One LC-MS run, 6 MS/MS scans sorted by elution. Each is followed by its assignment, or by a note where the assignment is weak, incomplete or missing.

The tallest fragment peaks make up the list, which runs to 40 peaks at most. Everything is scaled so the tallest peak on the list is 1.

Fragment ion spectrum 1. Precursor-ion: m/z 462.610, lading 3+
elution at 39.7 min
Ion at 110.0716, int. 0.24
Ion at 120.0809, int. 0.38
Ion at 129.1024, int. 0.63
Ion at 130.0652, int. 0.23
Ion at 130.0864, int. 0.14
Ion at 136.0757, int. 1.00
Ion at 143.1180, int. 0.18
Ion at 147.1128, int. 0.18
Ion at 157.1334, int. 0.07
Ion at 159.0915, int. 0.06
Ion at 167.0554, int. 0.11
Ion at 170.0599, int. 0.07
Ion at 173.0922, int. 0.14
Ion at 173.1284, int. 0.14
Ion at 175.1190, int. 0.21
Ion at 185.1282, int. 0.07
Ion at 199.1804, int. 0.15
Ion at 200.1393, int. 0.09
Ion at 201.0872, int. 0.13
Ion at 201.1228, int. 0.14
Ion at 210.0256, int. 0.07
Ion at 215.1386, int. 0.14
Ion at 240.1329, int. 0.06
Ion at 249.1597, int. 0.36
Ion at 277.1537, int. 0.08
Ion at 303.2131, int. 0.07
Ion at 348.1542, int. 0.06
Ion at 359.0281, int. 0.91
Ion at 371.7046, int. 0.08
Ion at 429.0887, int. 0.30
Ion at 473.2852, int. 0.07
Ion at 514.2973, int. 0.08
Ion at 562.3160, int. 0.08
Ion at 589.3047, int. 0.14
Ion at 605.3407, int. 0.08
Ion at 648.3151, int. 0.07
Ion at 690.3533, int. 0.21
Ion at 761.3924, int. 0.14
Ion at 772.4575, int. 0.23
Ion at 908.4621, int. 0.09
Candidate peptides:
* VGTQKVPLTNSLK selected as M+1 (85%)
Molecular formula: C61H109N17O19; Source protein: Calcium-transporting ATPase sarcoplasmic/endoplasmic reticulum type (GEV33_013969, A0A8J6L6X5); Species: Tenebrio molitor
Interpreted peaks:
Ion at 110.0716, int. 0.24 <?>
Ion at 120.0809, int. 0.38 <?>
Ion at 129.1024, int. 0.63 <a2>
Ion at 130.0652, int. 0.23 <?>
Ion at 130.0864, int. 0.14 <y1-NH3>
Ion at 136.0757, int. 1.00 <?>
Ion at 143.1180, int. 0.18 <?>
Ion at 147.1128, int. 0.18 <y1>
Ion at 157.1334, int. 0.07 <?>
Ion at 159.0915, int. 0.06 <?>
Ion at 167.0554, int. 0.11 <?>
Ion at 170.0599, int. 0.07 <?>
Ion at 173.0922, int. 0.14 <?>
Ion at 173.1284, int. 0.14 <?>
Ion at 175.1190, int. 0.21 <?>
Ion at 185.1282, int. 0.07 <?>
Ion at 199.1804, int. 0.15 <?>
Ion at 200.1393, int. 0.09 <?>
Ion at 201.0872, int. 0.13 <?>
Ion at 201.1228, int. 0.14 <?>
Ion at 210.0256, int. 0.07 <?>
Ion at 215.1386, int. 0.14 <?>
Ion at 240.1329, int. 0.06 <b3-H2O>
Ion at 249.1597, int. 0.36 <?>
Ion at 277.1537, int. 0.08 <?>
Ion at 303.2131, int. 0.07 <?>
Ion at 348.1542, int. 0.06 <?>
Ion at 359.0281, int. 0.91 <?>
Ion at 371.7046, int. 0.08 <?>
Ion at 429.0887, int. 0.30 <?>
Ion at 473.2852, int. 0.07 <?>
Ion at 514.2973, int. 0.08 <b5>
Ion at 562.3160, int. 0.08 <y5>
Ion at 589.3047, int. 0.14 <?>
Ion at 605.3407, int. 0.08 <?>
Ion at 648.3151, int. 0.07 <?>
Ion at 690.3533, int. 0.21 <?>
Ion at 761.3924, int. 0.14 <?>
Ion at 772.4575, int. 0.23 <y7>
Ion at 908.4621, int. 0.09 <?>

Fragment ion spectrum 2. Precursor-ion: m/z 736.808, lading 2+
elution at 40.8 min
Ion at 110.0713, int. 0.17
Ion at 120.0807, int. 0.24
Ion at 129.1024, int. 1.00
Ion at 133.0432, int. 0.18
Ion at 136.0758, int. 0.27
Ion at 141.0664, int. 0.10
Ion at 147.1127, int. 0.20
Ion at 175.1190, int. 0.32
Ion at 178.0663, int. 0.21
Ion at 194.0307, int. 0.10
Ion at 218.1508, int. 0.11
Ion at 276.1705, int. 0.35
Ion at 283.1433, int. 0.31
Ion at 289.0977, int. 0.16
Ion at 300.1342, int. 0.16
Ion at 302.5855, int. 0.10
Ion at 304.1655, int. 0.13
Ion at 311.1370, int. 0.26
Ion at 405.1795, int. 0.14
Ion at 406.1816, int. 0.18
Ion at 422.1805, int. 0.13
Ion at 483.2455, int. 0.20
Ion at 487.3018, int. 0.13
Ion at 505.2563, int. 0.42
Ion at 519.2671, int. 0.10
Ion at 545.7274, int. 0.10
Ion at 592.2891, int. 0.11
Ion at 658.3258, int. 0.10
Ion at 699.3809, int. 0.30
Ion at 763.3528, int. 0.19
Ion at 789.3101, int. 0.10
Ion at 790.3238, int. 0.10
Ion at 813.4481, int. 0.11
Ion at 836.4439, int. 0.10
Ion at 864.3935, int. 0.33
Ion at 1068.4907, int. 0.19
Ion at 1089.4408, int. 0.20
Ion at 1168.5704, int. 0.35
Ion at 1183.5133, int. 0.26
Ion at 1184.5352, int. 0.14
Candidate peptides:
* C[+57.0215]QDGFTGNGISC[+57.0215]R selected as M+1 (99%)
Molecular formula: C57H90N20O22S2; Source protein: Fibrillin-2 (GEV33_003318, A0A8J6LHX6); Species: Tenebrio molitor
Interpreted peaks:
Ion at 110.0713, int. 0.17 <?>
Ion at 120.0807, int. 0.24 <immonium F>
Ion at 129.1024, int. 1.00 <?>
Ion at 133.0432, int. 0.18 <a1>
Ion at 136.0758, int. 0.27 <?>
Ion at 141.0664, int. 0.10 <?>
Ion at 147.1127, int. 0.20 <?>
Ion at 175.1190, int. 0.32 <y1>
Ion at 178.0663, int. 0.21 <?>
Ion at 194.0307, int. 0.10 <?>
Ion at 218.1508, int. 0.11 <?>
Ion at 276.1705, int. 0.35 <?>
Ion at 283.1433, int. 0.31 <?>
Ion at 289.0977, int. 0.16 <b2>
Ion at 300.1342, int. 0.16 <?>
Ion at 302.5855, int. 0.10 <?>
Ion at 304.1655, int. 0.13 <?>
Ion at 311.1370, int. 0.26 <?>
Ion at 405.1795, int. 0.14 <?>
Ion at 406.1816, int. 0.18 <?>
Ion at 422.1805, int. 0.13 <y3>
Ion at 483.2455, int. 0.20 <?>
Ion at 487.3018, int. 0.13 <?>
Ion at 505.2563, int. 0.42 <?>
Ion at 519.2671, int. 0.10 <?>
Ion at 545.7274, int. 0.10 <?>
Ion at 592.2891, int. 0.11 <y5>
Ion at 658.3258, int. 0.10 <?>
Ion at 699.3809, int. 0.30 <?>
Ion at 763.3528, int. 0.19 <y7>
Ion at 789.3101, int. 0.10 <?>
Ion at 790.3238, int. 0.10 <?>
Ion at 813.4481, int. 0.11 <?>
Ion at 836.4439, int. 0.10 <?>
Ion at 864.3935, int. 0.33 <y8>
Ion at 1068.4907, int. 0.19 <y10>
Ion at 1089.4408, int. 0.20 <?>
Ion at 1168.5704, int. 0.35 <?>
Ion at 1183.5133, int. 0.26 <y11>
Ion at 1184.5352, int. 0.14 <?>

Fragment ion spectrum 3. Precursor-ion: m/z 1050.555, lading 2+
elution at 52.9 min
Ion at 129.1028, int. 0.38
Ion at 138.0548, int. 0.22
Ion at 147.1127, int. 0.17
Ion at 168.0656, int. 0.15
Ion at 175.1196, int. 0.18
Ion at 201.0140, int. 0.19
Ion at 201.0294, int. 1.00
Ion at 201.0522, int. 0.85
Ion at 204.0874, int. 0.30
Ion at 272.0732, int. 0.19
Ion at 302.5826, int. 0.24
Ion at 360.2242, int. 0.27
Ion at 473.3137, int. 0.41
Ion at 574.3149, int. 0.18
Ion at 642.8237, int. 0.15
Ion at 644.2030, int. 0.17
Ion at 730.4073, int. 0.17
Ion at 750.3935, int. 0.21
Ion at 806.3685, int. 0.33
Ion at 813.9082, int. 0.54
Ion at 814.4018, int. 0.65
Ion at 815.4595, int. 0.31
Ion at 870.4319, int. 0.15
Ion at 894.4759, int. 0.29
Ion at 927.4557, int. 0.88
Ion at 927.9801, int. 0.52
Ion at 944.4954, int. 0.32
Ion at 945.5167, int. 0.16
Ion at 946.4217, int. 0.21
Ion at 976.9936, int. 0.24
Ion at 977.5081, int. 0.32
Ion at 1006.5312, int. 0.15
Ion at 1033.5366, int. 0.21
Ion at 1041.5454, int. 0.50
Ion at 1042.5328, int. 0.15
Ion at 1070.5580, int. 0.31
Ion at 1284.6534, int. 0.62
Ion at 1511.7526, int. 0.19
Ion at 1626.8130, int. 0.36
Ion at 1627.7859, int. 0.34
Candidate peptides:
* VTHHVRPQDVDVGADLNVK selected as M+1 (99%)
Molecular formula: C90H147N29O29; Source protein: Apolipophorin (GEV33_014302, A0A8J6LD42); Species: Tenebrio molitor
Interpreted peaks:
Ion at 129.1028, int. 0.38 <y1-H2O>
Ion at 138.0548, int. 0.22 <?>
Ion at 147.1127, int. 0.17 <y1>
Ion at 168.0656, int. 0.15 <?>
Ion at 175.1196, int. 0.18 <?>
Ion at 201.0140, int. 0.19 <?>
Ion at 201.0294, int. 1.00 <?>
Ion at 201.0522, int. 0.85 <?>
Ion at 204.0874, int. 0.30 <?>
Ion at 272.0732, int. 0.19 <?>
Ion at 302.5826, int. 0.24 <?>
Ion at 360.2242, int. 0.27 <y3>
Ion at 473.3137, int. 0.41 <y4>
Ion at 574.3149, int. 0.18 <b5>
Ion at 642.8237, int. 0.15 <b11^2>
Ion at 644.2030, int. 0.17 <?>
Ion at 730.4073, int. 0.17 <b6>
Ion at 750.3935, int. 0.21 <?>
Ion at 806.3685, int. 0.33 <?>
Ion at 813.9082, int. 0.54 <b15^2>
Ion at 814.4018, int. 0.65 <?>
Ion at 815.4595, int. 0.31 <y8>
Ion at 870.4319, int. 0.15 <b16^2>
Ion at 894.4759, int. 0.29 <?>
Ion at 927.4557, int. 0.88 <b17^2>
Ion at 927.9801, int. 0.52 <?>
Ion at 944.4954, int. 0.32 <?>
Ion at 945.5167, int. 0.16 <?>
Ion at 946.4217, int. 0.21 <?>
Ion at 976.9936, int. 0.24 <b18^2>
Ion at 977.5081, int. 0.32 <?>
Ion at 1006.5312, int. 0.15 <?>
Ion at 1033.5366, int. 0.21 <?>
Ion at 1041.5454, int. 0.50 <parent-NH3^2>
Ion at 1042.5328, int. 0.15 <?>
Ion at 1070.5580, int. 0.31 <b9>
Ion at 1284.6534, int. 0.62 <b11>
Ion at 1511.7526, int. 0.19 <b14>
Ion at 1626.8130, int. 0.36 <b15>
Ion at 1627.7859, int. 0.34 <?>

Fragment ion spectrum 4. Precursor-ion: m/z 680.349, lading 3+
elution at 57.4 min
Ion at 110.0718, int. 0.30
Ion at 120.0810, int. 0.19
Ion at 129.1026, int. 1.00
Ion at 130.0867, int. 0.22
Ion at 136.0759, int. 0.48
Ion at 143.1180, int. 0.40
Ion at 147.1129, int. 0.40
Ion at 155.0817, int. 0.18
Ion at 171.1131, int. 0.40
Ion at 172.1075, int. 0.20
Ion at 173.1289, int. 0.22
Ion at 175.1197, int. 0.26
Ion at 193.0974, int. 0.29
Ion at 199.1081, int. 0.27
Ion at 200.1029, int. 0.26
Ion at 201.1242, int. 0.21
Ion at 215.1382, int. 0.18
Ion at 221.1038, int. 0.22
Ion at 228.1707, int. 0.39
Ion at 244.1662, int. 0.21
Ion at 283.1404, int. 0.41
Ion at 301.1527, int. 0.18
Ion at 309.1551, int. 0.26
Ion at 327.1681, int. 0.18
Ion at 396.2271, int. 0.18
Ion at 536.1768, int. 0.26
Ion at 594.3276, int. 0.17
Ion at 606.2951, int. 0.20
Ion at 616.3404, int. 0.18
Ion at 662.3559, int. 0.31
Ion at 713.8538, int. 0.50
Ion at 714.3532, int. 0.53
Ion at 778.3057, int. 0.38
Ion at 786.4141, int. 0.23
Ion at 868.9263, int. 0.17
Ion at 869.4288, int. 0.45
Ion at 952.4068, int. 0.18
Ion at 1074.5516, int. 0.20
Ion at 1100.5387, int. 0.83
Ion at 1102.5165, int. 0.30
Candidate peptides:
* QATLPTPTQPSYHSGPEVK selected as M+1 (90%)
Molecular formula: C90H140N24O30; Source protein: BRO1 domain-containing protein (GEV33_002812, A0A8J6LFQ9); Species: Tenebrio molitor
Interpreted peaks:
Ion at 110.0718, int. 0.30 <immonium H>
Ion at 120.0810, int. 0.19 <?>
Ion at 129.1026, int. 1.00 <y1-H2O>
Ion at 130.0867, int. 0.22 <y1-NH3>
Ion at 136.0759, int. 0.48 <immonium Y>
Ion at 143.1180, int. 0.40 <?>
Ion at 147.1129, int. 0.40 <y1>
Ion at 155.0817, int. 0.18 <internal-GP>
Ion at 171.1131, int. 0.40 <internal-PT-CO>
Ion at 172.1075, int. 0.20 <a2>
Ion at 173.1289, int. 0.22 <?>
Ion at 175.1197, int. 0.26 <?>
Ion at 193.0974, int. 0.29 <?>
Ion at 199.1081, int. 0.27 <internal-PT>
Ion at 200.1029, int. 0.26 <b2>
Ion at 201.1242, int. 0.21 <?>
Ion at 215.1382, int. 0.18 <internal-TL>
Ion at 221.1038, int. 0.22 <?>
Ion at 228.1707, int. 0.39 <y2-H2O>
Ion at 244.1662, int. 0.21 <?>
Ion at 283.1404, int. 0.41 <b3-H2O>
Ion at 301.1527, int. 0.18 <b3>
Ion at 309.1551, int. 0.26 <internal-PTQ-H2O>
Ion at 327.1681, int. 0.18 <internal-PTQ>
Ion at 396.2271, int. 0.18 <b4-H2O>
Ion at 536.1768, int. 0.26 <?>
Ion at 594.3276, int. 0.17 <b6-H2O>
Ion at 606.2951, int. 0.20 <y11-NH3^2>
Ion at 616.3404, int. 0.18 <?>
Ion at 662.3559, int. 0.31 <?>
Ion at 713.8538, int. 0.50 <y13^2>
Ion at 714.3532, int. 0.53 <y13^2 M+1>
Ion at 778.3057, int. 0.38 <?>
Ion at 786.4141, int. 0.23 <?>
Ion at 868.9263, int. 0.17 <?>
Ion at 869.4288, int. 0.45 <?>
Ion at 952.4068, int. 0.18 <?>
Ion at 1074.5516, int. 0.20 <?>
Ion at 1100.5387, int. 0.83 <y10>
Ion at 1102.5165, int. 0.30 <?>

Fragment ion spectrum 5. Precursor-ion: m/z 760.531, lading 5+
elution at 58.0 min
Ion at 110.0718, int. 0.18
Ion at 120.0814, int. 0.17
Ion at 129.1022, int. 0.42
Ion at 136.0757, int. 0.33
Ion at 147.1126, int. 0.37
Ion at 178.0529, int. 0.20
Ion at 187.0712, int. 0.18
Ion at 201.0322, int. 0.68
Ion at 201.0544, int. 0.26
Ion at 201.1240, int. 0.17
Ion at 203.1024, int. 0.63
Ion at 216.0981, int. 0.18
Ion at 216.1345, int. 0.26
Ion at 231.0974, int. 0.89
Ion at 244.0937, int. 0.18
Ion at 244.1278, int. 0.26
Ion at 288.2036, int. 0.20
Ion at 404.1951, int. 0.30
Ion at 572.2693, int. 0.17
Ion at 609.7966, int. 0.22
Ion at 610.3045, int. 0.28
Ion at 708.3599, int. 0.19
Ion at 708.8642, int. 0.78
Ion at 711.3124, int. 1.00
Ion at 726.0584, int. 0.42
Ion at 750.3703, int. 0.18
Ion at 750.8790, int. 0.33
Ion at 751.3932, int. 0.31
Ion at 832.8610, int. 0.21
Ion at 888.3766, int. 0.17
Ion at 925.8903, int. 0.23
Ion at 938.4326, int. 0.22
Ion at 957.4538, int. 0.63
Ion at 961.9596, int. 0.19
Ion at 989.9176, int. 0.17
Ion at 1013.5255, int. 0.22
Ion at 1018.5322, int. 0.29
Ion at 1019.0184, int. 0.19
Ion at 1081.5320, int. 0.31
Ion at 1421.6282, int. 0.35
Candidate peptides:
* TEVNGDIDKKDDSGNETGAGENEPEEEHEVFYDK selected as M+2 (50%)
* TEVN[+0.9840]GDIDKKDDSGNETGAGENEPEEEHEVFYDK selected as M+1 (5%)
A deamidated peptide is hard to tell from a heavier isotope of the unmodified one.
Interpreted peaks, assuming the first:
Ion at 110.0718, int. 0.18 <immonium H>
Ion at 120.0814, int. 0.17 <immonium F>
Ion at 129.1022, int. 0.42 <y1-H2O>
Ion at 136.0757, int. 0.33 <immonium Y>
Ion at 147.1126, int. 0.37 <y1>
Ion at 178.0529, int. 0.20 <?>
Ion at 187.0712, int. 0.18 <?>
Ion at 201.0322, int. 0.68 <?>
Ion at 201.0544, int. 0.26 <?>
Ion at 201.1240, int. 0.17 <?>
Ion at 203.1024, int. 0.63 <a2>
Ion at 216.0981, int. 0.18 <?>
Ion at 216.1345, int. 0.26 <?>
Ion at 231.0974, int. 0.89 <b2>
Ion at 244.0937, int. 0.18 <?>
Ion at 244.1278, int. 0.26 <y2-H2O>
Ion at 288.2036, int. 0.20 <?>
Ion at 404.1951, int. 0.30 <?>
Ion at 572.2693, int. 0.17 <y4>
Ion at 609.7966, int. 0.22 <?>
Ion at 610.3045, int. 0.28 <?>
Ion at 708.3599, int. 0.19 <?>
Ion at 708.8642, int. 0.78 <?>
Ion at 711.3124, int. 1.00 <y11^2>
Ion at 726.0584, int. 0.42 <?>
Ion at 750.3703, int. 0.18 <?>
Ion at 750.8790, int. 0.33 <?>
Ion at 751.3932, int. 0.31 <?>
Ion at 832.8610, int. 0.21 <y13^2>
Ion at 888.3766, int. 0.17 <y14-H2O^2>
Ion at 925.8903, int. 0.23 <y15^2>
Ion at 938.4326, int. 0.22 <?>
Ion at 957.4538, int. 0.63 <?>
Ion at 961.9596, int. 0.19 <?>
Ion at 989.9176, int. 0.17 <y17^2>
Ion at 1013.5255, int. 0.22 <?>
Ion at 1018.5322, int. 0.29 <?>
Ion at 1019.0184, int. 0.19 <?>
Ion at 1081.5320, int. 0.31 <?>
Ion at 1421.6282, int. 0.35 <y11>

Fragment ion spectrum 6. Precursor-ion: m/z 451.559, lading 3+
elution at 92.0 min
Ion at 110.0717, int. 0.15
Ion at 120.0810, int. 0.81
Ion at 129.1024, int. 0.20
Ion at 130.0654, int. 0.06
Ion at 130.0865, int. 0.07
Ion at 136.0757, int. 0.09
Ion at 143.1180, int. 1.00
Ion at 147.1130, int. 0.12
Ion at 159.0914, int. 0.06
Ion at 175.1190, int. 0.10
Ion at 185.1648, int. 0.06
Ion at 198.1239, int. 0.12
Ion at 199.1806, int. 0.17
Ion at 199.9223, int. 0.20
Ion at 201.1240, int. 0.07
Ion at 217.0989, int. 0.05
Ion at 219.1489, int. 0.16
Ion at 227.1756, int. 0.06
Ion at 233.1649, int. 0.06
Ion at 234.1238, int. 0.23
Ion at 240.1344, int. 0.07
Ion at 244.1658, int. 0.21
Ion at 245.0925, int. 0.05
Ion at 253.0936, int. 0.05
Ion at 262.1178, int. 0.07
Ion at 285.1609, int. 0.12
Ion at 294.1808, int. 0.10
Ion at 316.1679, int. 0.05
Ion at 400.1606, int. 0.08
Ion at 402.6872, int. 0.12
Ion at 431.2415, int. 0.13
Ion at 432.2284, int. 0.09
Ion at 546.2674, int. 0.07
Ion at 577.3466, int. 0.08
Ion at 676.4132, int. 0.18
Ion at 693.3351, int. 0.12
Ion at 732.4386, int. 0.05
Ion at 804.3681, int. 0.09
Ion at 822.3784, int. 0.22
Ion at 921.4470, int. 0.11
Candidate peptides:
* [+57.0215]-LNFVEFDHFK (70%)
Interpreted peaks:
Ion at 110.0717, int. 0.15 <immonium H>
Ion at 120.0810, int. 0.81 <immonium F>
Ion at 129.1024, int. 0.20 <y1-H2O>
Ion at 130.0654, int. 0.06 <?>
Ion at 130.0865, int. 0.07 <y1-NH3>
Ion at 136.0757, int. 0.09 <?>
Ion at 143.1180, int. 1.00 <a1>
Ion at 147.1130, int. 0.12 <y1>
Ion at 159.0914, int. 0.06 <?>
Ion at 175.1190, int. 0.10 <?>
Ion at 185.1648, int. 0.06 <?>
Ion at 198.1239, int. 0.12 <?>
Ion at 199.1806, int. 0.17 <?>
Ion at 199.9223, int. 0.20 <?>
Ion at 201.1240, int. 0.07 <?>
Ion at 217.0989, int. 0.05 <?>
Ion at 219.1489, int. 0.16 <?>
Ion at 227.1756, int. 0.06 <?>
Ion at 233.1649, int. 0.06 <?>
Ion at 234.1238, int. 0.23 <internal-NF-CO>
Ion at 240.1344, int. 0.07 <?>
Ion at 244.1658, int. 0.21 <?>
Ion at 245.0925, int. 0.05 <?>
Ion at 253.0936, int. 0.05 <internal-DH>
Ion at 262.1178, int. 0.07 <internal-NF>
Ion at 285.1609, int. 0.12 <?>
Ion at 294.1808, int. 0.10 <y2>
Ion at 316.1679, int. 0.05 <?>
Ion at 400.1606, int. 0.08 <internal-FDH>
Ion at 402.6872, int. 0.12 <y6-H2O^2>
Ion at 431.2415, int. 0.13 <y3>
Ion at 432.2284, int. 0.09 <b3>
Ion at 546.2674, int. 0.07 <y4>
Ion at 577.3466, int. 0.08 <?>
Ion at 676.4132, int. 0.18 <?>
Ion at 693.3351, int. 0.12 <y5>
Ion at 732.4386, int. 0.05 <?>
Ion at 804.3681, int. 0.09 <y6-H2O>
Ion at 822.3784, int. 0.22 <y6>
Ion at 921.4470, int. 0.11 <y7>

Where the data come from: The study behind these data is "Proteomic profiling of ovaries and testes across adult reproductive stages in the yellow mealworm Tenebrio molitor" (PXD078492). Species of origin: Tenebrio molitor. The study profiles the proteomes of adult yellow mealworm gonads to follow reproductive ageing. Ovaries and testes were taken from one eclosion cohort at 1, 20 and 50 days after eclosion: newly emerged adults, peak oviposition and post-peak. The sample: material: ovary; time: 1 days post-eclosion. The digestion used trypsin. The instrument was Q Exactive HF, and the fragmentation method was HCD.